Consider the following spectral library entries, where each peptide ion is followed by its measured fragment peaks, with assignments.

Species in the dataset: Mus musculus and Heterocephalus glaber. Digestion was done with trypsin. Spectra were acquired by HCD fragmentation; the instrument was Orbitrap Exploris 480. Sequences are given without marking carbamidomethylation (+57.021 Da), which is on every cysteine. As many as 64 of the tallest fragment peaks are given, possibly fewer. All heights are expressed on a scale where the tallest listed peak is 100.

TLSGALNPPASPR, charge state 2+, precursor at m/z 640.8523
114.428 4
129.101 5
136.076 11
138.056 15
169.833 4
175.120 11 y1
183.113 7
186.124 11
187.144 100 a2
194.046 7
214.121 5
215.140 35 b2
227.929 43
227.961 34
228.135 16 internal LN
243.534 4
244.091 6
272.172 24 y2
315.133 4
371.242 10
402.588 4
412.217 7 b5-H2O
444.292 11
497.745 6
500.758 7
501.259 10
527.294 9 y5
534.305 15
547.938 4
574.339 6
607.324 9 y6-NH3
624.346 60 y6
691.347 9
721.367 6 y7-NH3
731.399 19
732.408 22
738.391 36 y7
833.463 17 b9-H2O
834.477 10
846.430 21
847.439 38
851.481 21 y8
904.499 16 b10-H2O
906.026 5
930.472 10
975.536 14
979.527 12 y10
994.467 12
1000.508 9
1001.508 40
1049.528 6 y11-NH3
1065.512 25
1066.558 40 y11
1218.628 12
How sure: near certain, 99%

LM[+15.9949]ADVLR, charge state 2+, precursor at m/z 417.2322
169.134 5
175.119 16 y1
180.082 4
180.102 68
191.085 3
197.129 11 b2-CH4SO
208.118 2
227.920 2
227.944 30
244.101 5
261.127 6 b2
271.178 4 y2-NH3
286.142 6 internal ADV
287.187 2
288.204 4 y2
328.689 14 y6-CH4SO++
342.688 3
360.689 4 y6++
370.243 2 y3-NH3
385.232 27 prec-CH4SO++
386.166 2
387.271 27 y3
502.300 23 y4
573.219 4
573.335 100 y5
583.321 8
625.694 2
629.352 5
656.374 36 y6-CH4SO
684.367 4
718.355 4
719.356 15
720.370 33 y6
How sure: near certain, 99%

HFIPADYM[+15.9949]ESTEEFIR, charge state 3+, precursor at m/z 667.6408
110.072 5 H immonium
120.081 12 F immonium
136.076 20 Y immonium
175.119 15 y1
187.144 48
202.082 5
207.113 91
207.137 6
215.139 17
216.099 4
226.081 6
227.938 48
235.108 34
244.092 6
255.143 8
272.172 36
284.124 6
285.133 5 b2
300.156 7
313.116 8
333.189 10
364.149 8
371.238 10
380.207 11 b3-H2O
398.218 14 b3
401.202 11
433.169 5
435.271 6 y3
448.208 4
485.283 31
519.258 8
530.199 4
564.317 11 y4
565.221 5
590.286 18
598.368 14
643.275 4
644.294 5
655.389 100
681.336 18 b6
693.358 6 y5
721.329 30
768.476 36
794.408 11 y6
820.398 43
844.402 15 b7
855.506 25
856.506 28
881.440 18 y7
933.479 5
952.523 5
953.521 8
969.556 32
970.551 40
990.508 19
992.481 8 y8-H2O
1010.483 17 y8
1081.565 12
1082.579 14
1093.523 6 y9-CH4SO
1098.595 19
1099.591 34
1101.554 4
1119.547 40
How sure: near certain, 99%

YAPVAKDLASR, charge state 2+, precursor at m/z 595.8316
110.071 18
123.259 6
129.103 7
130.948 5
136.076 10 Y immonium
157.134 29 internal LA-CO
159.113 7
169.134 18 internal PV-CO
175.119 15 y1
185.129 9 internal LA
191.767 5
197.129 9 internal PV
207.113 9 a2
227.930 41
227.963 25
228.138 5
235.109 5 b2
268.164 6 internal APV
284.123 6
315.684 5 b6++
359.241 14
380.720 14 y7++
430.251 10 y8++
443.797 5
446.270 11 y4
460.859 5
474.263 10
478.780 100 y9++
510.262 9
514.298 12 y10++
561.299 15 y5
571.261 6
588.311 12
604.330 5
619.801 6
625.291 8
629.365 9
646.247 5
685.333 6
689.395 18 y6
690.798 7
702.353 19
760.433 49 y7
800.453 13
810.411 11
859.507 15 y8
956.555 26 y9
How sure: near certain, 99%